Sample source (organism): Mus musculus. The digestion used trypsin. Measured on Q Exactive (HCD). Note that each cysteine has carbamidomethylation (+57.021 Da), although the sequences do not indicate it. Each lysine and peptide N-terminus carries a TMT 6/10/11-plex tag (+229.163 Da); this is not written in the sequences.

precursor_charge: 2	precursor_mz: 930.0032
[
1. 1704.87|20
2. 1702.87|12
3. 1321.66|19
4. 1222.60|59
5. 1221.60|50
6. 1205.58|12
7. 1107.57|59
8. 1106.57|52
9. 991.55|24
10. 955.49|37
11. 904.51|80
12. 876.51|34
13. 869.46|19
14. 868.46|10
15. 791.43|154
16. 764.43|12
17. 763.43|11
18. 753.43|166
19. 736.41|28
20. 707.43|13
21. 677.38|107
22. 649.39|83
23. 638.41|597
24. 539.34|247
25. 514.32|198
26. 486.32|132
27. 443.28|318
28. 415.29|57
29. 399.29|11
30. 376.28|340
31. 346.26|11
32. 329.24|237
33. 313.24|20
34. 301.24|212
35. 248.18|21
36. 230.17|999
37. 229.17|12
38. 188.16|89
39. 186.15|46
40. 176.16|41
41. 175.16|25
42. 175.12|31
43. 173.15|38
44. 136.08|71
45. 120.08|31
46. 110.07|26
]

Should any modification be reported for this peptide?
Yes, modified as follows: deamidation on N9.

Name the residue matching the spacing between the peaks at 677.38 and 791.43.
Observed difference: 114.05. Matching residue: asparagine (N). Residue mass: 114.04.

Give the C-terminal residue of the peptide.
Lysine, K.

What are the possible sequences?
* VNAYNLSDN(+0.98)VYK, very high

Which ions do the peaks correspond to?
imm(Y) (136.08), whole tag (230.17), a1 (301.24), b1 (329.24), y1 (376.28), a2 (415.29), b2 (443.28), a3 (486.32), b3 (514.32), y2 (539.34), y3 (638.41), a4 (649.39), b4 (677.38), y4-NH3 (736.41), y4 (753.43), a5 (763.43), b5 (791.43), y5 (868.46), a6 (876.51), b6 (904.51), y6 (955.49), b7 (991.55), b8 (1106.57), b8 13C (1107.57), b9 (1221.60), b9 13C (1222.60)

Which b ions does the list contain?
b1, b2, b3, b4, b5, b6, b7, b8 and b9.

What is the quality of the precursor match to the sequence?
Theoretical m/z 930.0012; mass error +2.2 ppm.

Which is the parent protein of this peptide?
Nebulin (Neb, A0A571BF58), residues 546 to 557.